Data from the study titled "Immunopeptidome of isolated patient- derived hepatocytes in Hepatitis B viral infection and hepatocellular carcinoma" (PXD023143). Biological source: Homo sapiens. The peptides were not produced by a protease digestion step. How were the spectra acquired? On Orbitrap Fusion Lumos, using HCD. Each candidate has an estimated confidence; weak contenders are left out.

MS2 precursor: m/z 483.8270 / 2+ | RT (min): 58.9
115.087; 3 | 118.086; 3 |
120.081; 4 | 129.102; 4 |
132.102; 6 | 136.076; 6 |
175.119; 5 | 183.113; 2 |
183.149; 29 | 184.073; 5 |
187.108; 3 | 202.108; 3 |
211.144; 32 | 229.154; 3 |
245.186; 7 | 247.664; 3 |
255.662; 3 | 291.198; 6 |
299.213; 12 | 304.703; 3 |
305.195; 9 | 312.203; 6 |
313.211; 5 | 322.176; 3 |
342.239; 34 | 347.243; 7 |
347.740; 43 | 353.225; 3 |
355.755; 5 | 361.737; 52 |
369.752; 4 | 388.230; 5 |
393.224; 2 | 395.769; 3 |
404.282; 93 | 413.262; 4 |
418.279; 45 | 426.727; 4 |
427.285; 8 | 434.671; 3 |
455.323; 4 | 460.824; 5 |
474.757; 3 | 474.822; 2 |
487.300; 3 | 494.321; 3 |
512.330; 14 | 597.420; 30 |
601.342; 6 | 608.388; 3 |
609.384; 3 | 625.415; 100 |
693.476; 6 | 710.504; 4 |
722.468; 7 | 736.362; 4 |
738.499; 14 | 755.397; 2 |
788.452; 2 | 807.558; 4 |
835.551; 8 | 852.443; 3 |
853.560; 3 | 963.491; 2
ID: RQKVLPLL
Assignment confidence: 0.50
Runners-up: QKRVIPLI - 0.45
Another sequence also explains some of the peaks.
Observed mass: 965.639 Da
Peak labels (best match): y1 132.102; y2 245.186; y3 342.239; y4 455.323; b3 413.262; b4 512.330; b5 625.415; b5++ 313.211; b6 722.468; b6++ 361.737; b7 835.551; b7++ 418.279; b4-H2O 494.321; b4-H2O++ 247.664; b5-NH3 608.388; b6-NH3++ 353.225; a5 597.420; a7 807.558; prec-H2O++ 474.822; internal LP-CO 183.149; internal LP 211.144